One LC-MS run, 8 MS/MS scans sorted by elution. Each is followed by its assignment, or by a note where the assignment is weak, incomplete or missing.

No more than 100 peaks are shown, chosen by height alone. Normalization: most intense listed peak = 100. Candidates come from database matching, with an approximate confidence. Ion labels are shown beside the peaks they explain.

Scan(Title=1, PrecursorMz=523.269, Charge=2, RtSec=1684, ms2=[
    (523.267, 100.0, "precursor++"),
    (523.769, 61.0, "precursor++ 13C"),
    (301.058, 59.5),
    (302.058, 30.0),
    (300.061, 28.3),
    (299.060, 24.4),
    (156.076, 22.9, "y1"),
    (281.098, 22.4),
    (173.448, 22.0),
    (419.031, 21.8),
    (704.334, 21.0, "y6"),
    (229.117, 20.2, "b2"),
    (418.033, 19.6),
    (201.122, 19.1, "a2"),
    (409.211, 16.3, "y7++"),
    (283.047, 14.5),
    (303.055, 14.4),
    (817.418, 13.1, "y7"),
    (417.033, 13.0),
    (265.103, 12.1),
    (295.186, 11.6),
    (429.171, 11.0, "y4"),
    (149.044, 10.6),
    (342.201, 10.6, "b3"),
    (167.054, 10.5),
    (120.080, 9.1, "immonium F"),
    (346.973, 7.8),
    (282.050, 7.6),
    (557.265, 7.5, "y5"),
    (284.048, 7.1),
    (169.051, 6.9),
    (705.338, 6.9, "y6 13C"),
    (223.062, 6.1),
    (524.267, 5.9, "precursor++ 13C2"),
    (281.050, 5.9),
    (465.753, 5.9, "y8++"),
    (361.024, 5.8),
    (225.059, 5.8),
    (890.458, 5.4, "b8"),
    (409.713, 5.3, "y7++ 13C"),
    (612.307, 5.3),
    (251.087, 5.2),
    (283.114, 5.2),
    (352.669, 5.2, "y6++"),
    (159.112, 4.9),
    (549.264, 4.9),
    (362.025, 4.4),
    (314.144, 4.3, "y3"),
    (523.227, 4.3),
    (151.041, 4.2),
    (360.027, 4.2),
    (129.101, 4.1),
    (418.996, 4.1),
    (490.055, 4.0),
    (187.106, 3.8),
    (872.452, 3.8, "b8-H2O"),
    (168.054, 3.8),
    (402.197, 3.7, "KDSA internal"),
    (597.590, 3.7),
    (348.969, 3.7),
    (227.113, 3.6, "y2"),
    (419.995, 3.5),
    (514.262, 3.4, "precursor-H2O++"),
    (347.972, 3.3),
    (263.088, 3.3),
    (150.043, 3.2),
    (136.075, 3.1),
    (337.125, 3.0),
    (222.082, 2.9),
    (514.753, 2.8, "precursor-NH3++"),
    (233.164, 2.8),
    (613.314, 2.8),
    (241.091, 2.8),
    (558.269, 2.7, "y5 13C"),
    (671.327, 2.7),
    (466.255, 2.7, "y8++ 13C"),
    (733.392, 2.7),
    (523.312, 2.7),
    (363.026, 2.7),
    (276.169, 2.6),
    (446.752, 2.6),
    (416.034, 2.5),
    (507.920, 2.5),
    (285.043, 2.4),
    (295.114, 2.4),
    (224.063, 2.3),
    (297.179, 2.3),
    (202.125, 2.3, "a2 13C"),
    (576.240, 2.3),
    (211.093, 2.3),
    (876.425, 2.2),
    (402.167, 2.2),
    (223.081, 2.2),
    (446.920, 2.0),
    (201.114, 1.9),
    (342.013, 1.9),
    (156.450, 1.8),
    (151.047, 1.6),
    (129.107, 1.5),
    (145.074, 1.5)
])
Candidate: DLLFKDSAH [very strong]

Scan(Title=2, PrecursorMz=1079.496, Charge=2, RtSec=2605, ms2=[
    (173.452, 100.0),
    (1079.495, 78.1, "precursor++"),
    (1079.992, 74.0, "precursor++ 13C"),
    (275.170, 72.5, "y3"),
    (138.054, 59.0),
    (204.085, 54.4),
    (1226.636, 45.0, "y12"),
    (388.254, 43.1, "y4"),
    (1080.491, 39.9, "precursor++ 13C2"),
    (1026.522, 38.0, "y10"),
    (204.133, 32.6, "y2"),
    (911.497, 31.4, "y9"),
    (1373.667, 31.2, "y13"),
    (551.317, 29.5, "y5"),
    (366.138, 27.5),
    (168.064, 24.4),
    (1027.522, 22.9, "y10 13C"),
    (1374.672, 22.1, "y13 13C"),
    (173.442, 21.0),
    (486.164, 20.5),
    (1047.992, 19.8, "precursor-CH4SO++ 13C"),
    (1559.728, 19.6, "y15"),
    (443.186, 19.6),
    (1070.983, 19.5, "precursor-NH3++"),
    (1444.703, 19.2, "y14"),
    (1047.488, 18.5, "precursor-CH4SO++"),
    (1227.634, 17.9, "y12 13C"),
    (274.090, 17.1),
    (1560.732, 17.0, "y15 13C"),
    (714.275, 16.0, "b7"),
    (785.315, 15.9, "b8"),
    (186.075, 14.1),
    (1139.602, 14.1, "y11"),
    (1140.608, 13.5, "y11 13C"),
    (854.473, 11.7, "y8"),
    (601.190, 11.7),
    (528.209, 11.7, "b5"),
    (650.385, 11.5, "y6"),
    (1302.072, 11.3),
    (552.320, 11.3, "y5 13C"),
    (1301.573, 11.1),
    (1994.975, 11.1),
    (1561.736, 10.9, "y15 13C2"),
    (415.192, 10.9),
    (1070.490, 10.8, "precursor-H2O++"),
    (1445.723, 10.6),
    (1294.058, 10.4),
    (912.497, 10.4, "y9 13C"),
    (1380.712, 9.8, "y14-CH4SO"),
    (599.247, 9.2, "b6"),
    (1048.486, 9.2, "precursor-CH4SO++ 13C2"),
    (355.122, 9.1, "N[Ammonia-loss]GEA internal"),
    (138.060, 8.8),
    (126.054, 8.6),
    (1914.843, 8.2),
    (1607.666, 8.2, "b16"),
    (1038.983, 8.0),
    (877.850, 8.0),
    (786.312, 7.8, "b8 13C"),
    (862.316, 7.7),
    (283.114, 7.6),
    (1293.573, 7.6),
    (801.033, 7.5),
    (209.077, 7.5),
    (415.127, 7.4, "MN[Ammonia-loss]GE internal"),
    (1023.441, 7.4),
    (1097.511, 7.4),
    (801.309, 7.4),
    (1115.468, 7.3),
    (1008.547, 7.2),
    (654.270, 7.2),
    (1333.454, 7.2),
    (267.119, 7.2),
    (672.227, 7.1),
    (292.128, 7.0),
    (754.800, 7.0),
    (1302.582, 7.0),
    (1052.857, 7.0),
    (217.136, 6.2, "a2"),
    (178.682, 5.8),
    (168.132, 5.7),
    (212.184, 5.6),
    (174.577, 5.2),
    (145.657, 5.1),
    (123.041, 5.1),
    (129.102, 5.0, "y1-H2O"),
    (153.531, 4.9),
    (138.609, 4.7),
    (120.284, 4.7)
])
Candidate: IMN[Ammonia-loss]GEADAM[Oxidation]SLDGGFVYIAGK [moderate]

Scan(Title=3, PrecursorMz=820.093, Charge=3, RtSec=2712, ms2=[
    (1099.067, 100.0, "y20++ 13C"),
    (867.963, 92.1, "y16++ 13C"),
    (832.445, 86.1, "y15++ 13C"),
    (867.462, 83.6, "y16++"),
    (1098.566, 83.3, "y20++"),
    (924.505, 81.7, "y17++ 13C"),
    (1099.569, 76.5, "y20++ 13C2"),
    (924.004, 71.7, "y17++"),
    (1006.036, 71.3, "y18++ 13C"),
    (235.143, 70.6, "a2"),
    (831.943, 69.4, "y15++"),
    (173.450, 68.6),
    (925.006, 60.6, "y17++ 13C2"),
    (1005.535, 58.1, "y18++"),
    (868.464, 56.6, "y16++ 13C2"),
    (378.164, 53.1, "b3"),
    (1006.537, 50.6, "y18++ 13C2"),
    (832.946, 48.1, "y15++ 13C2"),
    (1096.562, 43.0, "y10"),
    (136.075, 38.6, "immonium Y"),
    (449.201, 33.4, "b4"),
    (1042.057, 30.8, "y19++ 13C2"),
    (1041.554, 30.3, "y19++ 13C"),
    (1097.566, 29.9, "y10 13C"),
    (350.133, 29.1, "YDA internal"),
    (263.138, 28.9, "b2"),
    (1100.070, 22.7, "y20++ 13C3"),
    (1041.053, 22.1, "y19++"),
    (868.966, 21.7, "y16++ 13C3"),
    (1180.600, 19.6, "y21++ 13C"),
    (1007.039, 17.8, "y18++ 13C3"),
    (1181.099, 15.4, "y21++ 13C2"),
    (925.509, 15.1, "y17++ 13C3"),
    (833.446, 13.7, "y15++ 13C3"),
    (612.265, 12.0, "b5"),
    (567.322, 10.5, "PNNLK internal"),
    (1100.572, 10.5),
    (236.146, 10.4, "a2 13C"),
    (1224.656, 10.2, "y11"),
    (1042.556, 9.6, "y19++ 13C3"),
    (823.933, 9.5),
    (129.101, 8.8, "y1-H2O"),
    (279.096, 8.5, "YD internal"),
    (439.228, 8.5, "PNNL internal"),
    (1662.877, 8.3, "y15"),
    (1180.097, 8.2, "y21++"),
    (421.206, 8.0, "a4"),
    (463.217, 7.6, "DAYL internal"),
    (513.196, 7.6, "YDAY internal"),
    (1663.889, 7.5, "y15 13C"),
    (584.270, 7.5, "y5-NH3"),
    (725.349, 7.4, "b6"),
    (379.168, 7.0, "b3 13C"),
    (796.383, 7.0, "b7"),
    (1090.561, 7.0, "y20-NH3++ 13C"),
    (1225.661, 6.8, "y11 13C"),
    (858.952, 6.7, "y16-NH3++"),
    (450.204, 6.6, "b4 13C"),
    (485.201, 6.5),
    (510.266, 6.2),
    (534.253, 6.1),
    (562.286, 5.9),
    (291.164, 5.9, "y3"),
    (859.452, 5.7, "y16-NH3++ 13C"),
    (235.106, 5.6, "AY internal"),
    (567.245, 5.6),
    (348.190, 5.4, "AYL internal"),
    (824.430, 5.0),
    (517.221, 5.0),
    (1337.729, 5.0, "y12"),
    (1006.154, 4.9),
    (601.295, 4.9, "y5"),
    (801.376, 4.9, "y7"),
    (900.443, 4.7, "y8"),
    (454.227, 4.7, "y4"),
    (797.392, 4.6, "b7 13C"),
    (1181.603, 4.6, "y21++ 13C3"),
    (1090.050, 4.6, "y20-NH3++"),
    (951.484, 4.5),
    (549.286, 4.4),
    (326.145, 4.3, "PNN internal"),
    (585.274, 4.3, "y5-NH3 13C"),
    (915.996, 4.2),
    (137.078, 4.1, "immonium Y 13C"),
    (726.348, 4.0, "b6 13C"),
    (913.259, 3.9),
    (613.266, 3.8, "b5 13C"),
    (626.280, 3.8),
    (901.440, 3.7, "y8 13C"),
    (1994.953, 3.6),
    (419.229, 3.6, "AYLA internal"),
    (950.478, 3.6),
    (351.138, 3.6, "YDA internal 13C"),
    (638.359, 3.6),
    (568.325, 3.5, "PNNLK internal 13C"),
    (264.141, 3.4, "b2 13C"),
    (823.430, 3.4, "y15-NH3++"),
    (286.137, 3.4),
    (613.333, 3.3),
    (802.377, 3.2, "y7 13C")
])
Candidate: VYDAYLAPNNLKPVVAEFYGSK [very strong]

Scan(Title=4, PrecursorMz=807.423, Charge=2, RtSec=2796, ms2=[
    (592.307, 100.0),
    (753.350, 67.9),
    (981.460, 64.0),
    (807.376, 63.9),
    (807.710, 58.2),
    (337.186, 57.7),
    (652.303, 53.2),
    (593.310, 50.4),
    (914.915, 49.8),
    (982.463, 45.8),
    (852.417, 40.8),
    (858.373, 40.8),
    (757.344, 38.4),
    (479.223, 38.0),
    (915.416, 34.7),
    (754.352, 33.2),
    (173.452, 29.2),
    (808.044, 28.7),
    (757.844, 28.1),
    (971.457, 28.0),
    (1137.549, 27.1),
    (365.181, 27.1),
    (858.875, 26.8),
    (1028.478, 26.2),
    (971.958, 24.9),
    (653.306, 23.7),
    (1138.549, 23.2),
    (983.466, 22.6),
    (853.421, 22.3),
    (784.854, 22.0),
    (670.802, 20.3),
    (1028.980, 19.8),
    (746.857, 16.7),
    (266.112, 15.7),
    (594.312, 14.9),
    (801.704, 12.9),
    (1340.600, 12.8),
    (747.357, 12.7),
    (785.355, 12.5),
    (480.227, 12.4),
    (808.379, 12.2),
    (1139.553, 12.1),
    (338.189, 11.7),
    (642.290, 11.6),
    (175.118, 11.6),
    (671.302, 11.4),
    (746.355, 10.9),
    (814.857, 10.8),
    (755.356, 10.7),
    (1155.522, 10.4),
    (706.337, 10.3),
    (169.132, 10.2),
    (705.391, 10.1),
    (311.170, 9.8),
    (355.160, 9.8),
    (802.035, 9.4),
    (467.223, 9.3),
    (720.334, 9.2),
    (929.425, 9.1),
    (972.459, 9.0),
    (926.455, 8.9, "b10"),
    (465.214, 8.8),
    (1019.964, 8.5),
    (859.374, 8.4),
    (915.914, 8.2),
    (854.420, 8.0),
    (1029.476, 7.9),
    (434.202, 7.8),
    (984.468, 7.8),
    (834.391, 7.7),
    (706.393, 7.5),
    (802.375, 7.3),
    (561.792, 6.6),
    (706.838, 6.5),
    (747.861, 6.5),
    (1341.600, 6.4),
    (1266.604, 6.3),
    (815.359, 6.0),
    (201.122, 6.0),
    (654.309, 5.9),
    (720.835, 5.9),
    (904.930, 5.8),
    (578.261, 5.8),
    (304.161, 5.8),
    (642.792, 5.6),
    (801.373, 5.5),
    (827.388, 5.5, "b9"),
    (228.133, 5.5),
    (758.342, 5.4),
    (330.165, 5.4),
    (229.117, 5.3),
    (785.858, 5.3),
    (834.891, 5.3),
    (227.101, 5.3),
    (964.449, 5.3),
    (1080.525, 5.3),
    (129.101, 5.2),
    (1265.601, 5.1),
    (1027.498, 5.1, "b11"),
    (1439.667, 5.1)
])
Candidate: AIAANEADAVTLDAGLV [weak]

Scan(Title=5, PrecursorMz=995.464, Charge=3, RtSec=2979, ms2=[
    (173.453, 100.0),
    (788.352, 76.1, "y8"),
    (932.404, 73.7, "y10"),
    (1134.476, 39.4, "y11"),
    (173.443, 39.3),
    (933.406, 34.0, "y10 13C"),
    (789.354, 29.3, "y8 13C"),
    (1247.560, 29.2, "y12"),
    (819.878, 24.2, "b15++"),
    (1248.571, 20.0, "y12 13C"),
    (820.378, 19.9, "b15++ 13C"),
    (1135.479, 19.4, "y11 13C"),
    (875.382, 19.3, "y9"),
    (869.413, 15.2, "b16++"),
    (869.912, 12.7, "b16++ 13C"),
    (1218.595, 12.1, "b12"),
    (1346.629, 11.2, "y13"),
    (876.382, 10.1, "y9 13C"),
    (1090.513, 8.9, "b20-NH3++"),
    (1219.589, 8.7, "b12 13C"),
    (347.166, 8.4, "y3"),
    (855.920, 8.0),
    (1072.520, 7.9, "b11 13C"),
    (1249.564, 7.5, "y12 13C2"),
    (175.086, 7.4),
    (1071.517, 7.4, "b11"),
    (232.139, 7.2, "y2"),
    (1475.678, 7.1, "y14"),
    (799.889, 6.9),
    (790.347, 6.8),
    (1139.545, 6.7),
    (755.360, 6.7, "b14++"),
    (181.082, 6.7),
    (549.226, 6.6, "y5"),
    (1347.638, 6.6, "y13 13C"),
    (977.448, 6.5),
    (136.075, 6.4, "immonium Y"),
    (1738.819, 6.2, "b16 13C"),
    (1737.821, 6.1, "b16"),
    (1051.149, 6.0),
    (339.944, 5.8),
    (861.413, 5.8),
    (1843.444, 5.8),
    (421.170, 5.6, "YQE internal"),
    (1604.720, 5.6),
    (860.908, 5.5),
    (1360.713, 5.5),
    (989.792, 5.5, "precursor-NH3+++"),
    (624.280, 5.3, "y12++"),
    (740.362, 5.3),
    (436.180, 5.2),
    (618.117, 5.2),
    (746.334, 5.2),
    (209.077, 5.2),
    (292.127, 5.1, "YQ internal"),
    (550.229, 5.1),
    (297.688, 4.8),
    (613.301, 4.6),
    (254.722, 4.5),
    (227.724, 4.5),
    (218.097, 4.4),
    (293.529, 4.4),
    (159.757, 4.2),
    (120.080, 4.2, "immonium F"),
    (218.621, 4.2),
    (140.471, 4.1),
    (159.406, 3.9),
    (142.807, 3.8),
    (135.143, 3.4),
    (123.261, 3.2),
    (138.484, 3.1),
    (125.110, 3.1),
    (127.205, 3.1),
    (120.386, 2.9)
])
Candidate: FSSHVGGTLGQFYQEVLW[Oxidation]GSPAASDDGR [weak]

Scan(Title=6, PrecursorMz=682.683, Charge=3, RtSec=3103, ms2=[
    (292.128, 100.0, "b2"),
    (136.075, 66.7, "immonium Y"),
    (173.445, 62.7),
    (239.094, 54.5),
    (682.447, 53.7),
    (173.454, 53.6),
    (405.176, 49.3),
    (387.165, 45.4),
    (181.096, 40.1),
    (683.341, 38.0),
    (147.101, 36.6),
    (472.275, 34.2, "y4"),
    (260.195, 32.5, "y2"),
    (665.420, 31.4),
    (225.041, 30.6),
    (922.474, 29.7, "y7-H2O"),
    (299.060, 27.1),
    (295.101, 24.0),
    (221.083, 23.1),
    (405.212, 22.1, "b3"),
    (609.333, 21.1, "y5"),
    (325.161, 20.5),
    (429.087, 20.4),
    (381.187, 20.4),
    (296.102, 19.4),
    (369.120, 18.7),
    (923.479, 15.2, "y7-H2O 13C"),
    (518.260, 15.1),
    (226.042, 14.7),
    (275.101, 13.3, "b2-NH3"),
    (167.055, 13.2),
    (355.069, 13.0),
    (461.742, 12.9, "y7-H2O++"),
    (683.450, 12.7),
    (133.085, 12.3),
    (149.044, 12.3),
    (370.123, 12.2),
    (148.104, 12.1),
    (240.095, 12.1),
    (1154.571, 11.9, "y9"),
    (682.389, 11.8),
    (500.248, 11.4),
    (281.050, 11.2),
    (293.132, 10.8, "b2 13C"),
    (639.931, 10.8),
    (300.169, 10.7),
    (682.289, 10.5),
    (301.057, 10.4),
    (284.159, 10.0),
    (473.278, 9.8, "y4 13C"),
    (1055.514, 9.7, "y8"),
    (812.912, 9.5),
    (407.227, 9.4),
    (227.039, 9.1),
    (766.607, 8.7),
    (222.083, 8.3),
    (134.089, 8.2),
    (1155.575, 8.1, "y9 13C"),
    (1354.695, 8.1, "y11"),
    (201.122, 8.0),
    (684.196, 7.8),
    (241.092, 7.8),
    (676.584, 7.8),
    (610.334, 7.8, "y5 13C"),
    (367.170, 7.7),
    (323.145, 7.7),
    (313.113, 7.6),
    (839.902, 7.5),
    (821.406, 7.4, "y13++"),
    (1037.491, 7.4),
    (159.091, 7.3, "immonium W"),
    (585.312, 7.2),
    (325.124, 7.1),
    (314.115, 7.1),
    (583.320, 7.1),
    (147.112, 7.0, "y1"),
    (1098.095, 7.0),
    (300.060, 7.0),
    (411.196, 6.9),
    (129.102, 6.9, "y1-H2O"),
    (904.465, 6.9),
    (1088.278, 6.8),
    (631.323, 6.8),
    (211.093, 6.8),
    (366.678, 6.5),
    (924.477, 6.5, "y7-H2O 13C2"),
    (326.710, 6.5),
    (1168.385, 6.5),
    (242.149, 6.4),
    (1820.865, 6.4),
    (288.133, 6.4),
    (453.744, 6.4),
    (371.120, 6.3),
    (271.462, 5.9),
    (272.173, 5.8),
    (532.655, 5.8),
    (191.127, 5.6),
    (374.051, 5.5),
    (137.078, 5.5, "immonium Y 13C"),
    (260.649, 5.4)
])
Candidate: YQIWTTVVDW[Dioxidation]IHPDLK [strong]

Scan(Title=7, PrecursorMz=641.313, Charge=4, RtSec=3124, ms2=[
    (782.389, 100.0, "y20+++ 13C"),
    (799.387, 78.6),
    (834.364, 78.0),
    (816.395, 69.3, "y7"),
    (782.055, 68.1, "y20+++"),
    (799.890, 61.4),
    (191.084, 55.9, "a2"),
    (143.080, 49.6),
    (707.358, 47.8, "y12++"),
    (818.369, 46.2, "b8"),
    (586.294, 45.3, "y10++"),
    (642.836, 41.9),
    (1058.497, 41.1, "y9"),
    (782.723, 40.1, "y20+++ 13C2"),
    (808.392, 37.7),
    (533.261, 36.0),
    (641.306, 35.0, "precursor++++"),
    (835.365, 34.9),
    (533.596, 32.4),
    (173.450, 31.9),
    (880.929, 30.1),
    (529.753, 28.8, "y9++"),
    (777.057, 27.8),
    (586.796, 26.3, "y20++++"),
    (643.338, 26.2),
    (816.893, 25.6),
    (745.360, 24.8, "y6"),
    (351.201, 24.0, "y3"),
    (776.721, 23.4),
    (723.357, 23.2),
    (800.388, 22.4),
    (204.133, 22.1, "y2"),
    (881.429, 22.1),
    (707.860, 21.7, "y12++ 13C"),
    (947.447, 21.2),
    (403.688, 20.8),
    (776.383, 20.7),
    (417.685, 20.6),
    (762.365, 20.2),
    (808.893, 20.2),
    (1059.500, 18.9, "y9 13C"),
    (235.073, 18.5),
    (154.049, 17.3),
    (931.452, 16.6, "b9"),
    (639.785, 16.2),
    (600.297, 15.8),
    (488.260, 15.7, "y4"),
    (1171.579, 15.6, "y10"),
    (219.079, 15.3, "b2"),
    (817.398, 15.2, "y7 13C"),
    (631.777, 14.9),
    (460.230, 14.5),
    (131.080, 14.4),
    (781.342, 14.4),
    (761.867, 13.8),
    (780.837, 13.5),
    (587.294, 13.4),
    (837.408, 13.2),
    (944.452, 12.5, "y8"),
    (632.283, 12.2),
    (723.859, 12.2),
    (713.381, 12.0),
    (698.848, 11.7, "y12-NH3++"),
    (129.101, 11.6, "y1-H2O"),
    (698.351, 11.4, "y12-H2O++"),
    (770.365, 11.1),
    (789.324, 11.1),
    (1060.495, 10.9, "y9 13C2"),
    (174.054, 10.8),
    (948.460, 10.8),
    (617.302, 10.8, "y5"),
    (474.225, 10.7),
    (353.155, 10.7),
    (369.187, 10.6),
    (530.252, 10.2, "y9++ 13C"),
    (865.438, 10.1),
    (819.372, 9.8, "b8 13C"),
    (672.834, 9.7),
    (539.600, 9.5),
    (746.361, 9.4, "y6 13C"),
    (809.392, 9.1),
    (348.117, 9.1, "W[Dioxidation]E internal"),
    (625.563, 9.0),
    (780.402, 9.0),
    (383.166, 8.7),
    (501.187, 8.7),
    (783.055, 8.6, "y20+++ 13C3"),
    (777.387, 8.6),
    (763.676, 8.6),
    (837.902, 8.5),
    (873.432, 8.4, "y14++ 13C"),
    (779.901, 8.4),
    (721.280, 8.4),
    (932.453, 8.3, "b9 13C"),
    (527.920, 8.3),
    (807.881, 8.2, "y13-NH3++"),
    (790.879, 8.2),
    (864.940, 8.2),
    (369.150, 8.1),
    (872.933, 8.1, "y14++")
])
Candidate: SMGGKEDLIW[Dioxidation]ELLNQAQEHFGK [strong]

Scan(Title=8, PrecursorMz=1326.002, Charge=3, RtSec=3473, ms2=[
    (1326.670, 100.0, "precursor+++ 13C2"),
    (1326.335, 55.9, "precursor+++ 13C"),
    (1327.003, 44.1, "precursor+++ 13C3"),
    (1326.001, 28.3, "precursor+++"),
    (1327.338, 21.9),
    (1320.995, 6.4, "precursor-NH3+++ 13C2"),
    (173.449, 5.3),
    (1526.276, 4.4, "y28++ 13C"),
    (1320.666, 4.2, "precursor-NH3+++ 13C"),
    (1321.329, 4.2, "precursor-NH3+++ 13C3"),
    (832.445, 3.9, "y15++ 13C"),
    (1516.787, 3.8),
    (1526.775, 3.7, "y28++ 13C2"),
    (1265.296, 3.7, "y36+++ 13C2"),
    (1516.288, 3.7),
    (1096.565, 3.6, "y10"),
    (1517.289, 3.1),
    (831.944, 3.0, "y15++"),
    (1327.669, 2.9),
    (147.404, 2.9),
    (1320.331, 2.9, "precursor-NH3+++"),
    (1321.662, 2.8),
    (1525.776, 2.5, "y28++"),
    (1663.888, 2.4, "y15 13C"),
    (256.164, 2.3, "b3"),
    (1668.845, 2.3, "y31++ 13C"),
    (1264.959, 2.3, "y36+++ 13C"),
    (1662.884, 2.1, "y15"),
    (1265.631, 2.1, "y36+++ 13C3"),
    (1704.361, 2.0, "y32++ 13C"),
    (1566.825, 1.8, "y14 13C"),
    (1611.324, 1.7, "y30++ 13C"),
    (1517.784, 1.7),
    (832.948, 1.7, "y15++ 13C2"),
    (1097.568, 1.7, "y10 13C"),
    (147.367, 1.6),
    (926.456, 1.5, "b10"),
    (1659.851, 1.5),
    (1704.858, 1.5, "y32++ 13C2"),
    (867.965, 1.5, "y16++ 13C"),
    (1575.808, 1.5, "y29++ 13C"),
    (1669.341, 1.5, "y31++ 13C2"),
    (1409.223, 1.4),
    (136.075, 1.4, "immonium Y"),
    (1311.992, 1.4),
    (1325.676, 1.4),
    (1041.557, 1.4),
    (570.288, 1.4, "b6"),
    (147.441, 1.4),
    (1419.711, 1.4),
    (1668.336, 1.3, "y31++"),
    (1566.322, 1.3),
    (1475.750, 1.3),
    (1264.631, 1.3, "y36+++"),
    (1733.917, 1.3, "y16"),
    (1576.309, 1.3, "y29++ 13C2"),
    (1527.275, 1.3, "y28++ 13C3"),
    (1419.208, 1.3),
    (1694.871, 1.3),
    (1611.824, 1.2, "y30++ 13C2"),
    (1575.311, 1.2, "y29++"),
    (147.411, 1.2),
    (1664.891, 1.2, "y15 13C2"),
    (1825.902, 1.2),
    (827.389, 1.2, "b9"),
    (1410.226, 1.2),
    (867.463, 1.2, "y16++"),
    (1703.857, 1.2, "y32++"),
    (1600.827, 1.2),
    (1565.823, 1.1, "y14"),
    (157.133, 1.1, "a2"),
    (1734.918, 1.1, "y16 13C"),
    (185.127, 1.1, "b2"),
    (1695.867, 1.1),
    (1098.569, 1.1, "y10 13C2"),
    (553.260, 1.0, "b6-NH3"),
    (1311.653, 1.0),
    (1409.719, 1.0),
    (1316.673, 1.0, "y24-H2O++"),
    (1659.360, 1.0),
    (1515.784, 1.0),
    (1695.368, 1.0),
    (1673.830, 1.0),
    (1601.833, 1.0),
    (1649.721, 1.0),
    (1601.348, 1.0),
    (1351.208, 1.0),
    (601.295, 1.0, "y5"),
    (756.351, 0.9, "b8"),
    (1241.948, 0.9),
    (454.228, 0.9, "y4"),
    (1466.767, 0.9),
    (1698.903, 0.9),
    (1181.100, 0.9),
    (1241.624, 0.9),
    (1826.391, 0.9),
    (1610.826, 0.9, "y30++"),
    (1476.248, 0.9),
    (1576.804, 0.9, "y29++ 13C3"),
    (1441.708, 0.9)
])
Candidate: AIAANEADAVTLDAGLVYDAYLAPNNLKPVVAEFYGSK with a sodium ion in place of a proton (+21.982 Da) (unlocalised) [strong]

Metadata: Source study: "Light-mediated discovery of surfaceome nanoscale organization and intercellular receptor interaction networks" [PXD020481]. Development of LUX-MS, a light-triggered singlet oxygen generator proximity-labelling method for mapping cell surface protein interactions. These runs are the in vitro calibration experiment: SOG-coupled human transferrin was illuminated or kept in the dark, with or without biocytin-hydrazide, to find the light-induced amino acid modifications and their capture by hydrazide. Sample conditions: organism: Homo sapiens; material: purified holo-transferrin coupled to thiorhodamine singlet oxygen generator; biocytin-hydrazide: none; method: nanoLC reversed phase C18, Orbitrap Fusion Lumos, data-dependent acquisition. The proteins underwent trypsin digestion. Fragmentation type: HCD.